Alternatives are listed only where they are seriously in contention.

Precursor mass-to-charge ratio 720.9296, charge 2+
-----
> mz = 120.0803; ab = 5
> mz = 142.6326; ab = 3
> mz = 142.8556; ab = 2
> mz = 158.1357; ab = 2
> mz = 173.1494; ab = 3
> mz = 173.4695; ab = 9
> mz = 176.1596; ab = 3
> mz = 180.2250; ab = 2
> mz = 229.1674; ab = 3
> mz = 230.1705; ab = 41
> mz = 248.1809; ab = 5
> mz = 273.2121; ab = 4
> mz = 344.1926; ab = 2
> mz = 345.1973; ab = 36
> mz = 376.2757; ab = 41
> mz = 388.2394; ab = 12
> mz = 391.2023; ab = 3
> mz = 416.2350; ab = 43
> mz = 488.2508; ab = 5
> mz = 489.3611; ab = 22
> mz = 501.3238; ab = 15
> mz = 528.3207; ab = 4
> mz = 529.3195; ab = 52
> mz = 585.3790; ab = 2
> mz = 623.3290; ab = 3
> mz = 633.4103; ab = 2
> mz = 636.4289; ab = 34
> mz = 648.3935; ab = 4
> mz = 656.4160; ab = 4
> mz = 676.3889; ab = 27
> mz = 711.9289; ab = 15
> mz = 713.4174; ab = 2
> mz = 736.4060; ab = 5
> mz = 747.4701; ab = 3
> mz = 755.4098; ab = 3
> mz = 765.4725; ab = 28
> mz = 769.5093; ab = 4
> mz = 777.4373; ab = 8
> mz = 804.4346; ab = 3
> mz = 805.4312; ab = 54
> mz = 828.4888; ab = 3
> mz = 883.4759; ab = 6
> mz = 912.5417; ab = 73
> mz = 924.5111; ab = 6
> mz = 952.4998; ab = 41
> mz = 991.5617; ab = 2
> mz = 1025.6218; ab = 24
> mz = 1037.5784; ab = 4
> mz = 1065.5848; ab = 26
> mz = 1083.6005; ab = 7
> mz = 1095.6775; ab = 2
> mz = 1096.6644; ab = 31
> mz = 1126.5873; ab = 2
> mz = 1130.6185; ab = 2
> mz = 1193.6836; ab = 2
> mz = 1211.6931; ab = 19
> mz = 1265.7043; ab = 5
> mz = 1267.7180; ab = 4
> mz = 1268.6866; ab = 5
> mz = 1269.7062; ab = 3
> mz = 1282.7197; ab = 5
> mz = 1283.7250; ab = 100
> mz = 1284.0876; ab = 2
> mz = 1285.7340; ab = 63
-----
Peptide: (tmt)-DAIFEFLK(tmt)
How sure: very high
Elemental formula: C64[13C]8H111N11[15N]2O17
Monoisotopic mass: 1439.8430 Da
Precursor mass error: +1.1 ppm
Backbone bonds with an ion: 7 of 7
Explained peaks:
- imm F, 120.0803
- whole tag, 230.1705
- b1, 345.1973
- y1, 376.2757
- a2, 388.2394
- b2, 416.2350
- y2, 489.3611
- a3, 501.3238
- b3, 529.3195
- y3, 636.4289
- a4, 648.3935
- b4, 676.3889
- precursor-H2O++, 711.9289
- y4, 765.4725
- a5, 777.4373
- b5, 805.4312
- y5, 912.5417
- a6, 924.5111
- b6, 952.4998
- y6, 1025.6218
- b7, 1065.5848
- y7, 1096.6644

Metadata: The sample was taken from Chlamydomonas reinhardtii. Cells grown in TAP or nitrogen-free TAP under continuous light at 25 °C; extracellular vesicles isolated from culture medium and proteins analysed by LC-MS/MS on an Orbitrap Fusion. Experimental condition: material: extracellular vesicles from culture medium. Digest: trypsin. Mass spectrometer: Orbitrap Fusion. Fragmentation method: HCD.